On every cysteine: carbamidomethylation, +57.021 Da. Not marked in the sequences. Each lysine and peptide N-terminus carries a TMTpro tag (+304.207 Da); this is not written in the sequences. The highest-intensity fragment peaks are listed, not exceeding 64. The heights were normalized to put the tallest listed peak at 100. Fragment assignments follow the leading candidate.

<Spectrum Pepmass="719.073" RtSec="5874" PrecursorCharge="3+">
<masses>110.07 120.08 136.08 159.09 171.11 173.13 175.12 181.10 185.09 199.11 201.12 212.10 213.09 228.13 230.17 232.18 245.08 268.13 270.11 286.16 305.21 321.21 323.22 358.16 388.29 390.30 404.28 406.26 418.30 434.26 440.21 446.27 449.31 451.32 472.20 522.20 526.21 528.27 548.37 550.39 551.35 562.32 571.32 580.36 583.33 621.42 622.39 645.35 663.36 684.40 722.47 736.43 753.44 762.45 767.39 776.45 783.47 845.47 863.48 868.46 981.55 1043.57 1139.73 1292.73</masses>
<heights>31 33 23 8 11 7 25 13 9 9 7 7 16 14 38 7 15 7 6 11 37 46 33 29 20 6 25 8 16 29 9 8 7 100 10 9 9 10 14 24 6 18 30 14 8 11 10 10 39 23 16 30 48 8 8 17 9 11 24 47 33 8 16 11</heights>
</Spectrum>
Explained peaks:
- 175.12: y1
- 446.27: y4
- 583.33: y5
- 753.44: y7
- 868.46: y8
- 981.55: y9
- 1292.73: y12
- 434.26: b1
- 562.32: b2
- 663.36: b3
- 776.45: b4
- 863.48: b5
- 645.35: b3-H2O
- 845.47: b5-H2O
- 1043.57: b7-H2O
- 406.26: a1
- 110.07: imm. H
- 305.21: whole tag
Peptide: EQTLSPTIIN[Deamidated]GLHSIAR - 0.99
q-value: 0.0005; Protein match: Protein transport protein Sec31A (Sec31a, Q3UPL0); Position in protein: 1169-1185; Measured neutral mass: 2154.197 Da; Order not fixed by the main ion series: P6-I8, G11-L12, S14-A16

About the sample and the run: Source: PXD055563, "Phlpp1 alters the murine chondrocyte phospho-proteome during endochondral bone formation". The material is from Mus musculus. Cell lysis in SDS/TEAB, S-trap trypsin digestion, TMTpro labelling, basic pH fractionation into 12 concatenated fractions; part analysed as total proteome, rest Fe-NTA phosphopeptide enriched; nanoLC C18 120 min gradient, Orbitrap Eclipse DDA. Recorded for this sample: material: chondrocytes; extract: total protein (unenriched); fraction: 05. Protease: trypsin.